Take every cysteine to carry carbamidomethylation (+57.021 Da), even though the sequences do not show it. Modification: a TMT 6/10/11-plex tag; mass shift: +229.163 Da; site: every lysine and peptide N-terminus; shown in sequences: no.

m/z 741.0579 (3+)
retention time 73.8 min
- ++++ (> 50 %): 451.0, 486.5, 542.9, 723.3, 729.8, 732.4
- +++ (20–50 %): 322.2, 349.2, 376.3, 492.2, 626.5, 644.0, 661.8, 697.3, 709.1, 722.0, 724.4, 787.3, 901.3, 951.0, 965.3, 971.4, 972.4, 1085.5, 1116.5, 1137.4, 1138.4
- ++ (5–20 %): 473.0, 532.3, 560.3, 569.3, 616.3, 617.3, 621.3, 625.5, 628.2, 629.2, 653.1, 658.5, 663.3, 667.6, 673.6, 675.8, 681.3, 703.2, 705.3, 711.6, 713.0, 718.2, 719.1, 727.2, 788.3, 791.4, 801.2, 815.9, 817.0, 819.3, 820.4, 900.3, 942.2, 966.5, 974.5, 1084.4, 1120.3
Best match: LSEEVLALN[+0.9840]GDQTEGIFR (low, 50%); else LSEEVLALNGDQ[+0.9840]TEGIFR (low, 45%)
From protein: Rho GTPase-activating protein 39 (ARHGAP39, Q9C0H5)
Protein positions: 915-932
Neutral mass: 2220.152 Da
Ions assigned, taking the likeliest candidate:
ion	m/z
y2	322.2
y4	492.2
y10++	569.3
y5	621.3
y6-NH3	705.3
y13++	718.2
b5	787.3
b5 isotope	788.3
b16++	951.0
y8	965.3
y8 isotope	966.5
b7	971.4
y10	1137.4

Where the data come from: The sample was obtained from Homo sapiens. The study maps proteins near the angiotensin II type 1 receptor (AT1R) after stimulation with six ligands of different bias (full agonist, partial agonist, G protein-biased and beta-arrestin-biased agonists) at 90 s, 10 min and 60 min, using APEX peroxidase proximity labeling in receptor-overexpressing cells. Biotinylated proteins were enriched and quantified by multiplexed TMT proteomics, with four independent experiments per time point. The proteins had been digested by trypsin. MS2 fragmentation method: CID. MS2 resolution: low (0.5 m/z tolerance).